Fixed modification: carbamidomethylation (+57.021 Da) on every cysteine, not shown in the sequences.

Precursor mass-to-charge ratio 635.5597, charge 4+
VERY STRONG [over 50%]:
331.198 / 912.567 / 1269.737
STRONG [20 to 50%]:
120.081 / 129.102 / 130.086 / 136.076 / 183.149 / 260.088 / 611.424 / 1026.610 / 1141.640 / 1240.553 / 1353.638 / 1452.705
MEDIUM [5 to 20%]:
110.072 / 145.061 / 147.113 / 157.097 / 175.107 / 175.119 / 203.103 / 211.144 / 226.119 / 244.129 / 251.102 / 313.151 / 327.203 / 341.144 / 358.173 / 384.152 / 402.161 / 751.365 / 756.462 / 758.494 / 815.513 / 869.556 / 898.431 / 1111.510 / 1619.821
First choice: TTPLDSM(+15.99)GTPHILEHTVLCGSEK
Certainty: 0.60
Precursor neutral mass: 2538.210 Da
Peak identities: 110.072 -> imm H, 129.102 -> y1-H2O, 130.086 -> y1-NH3, 147.113 -> y1, 175.107 -> a2, 203.103 -> b2, 1619.821 -> y14

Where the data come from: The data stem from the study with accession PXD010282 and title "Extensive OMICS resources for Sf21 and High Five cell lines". Species in the dataset: Spodoptera frugiperda and Trichoplusia ni. Sample conditions: strain: Sf21; material: cells; extract: tryptic peptides, high pH reversed-phase prefractionated; method: MaxQuant Andromeda peak list, HCD FTMS. Cleaved with trypsin. Fragment peaks have been charge-reduced to 1+ wherever their charge could be determined.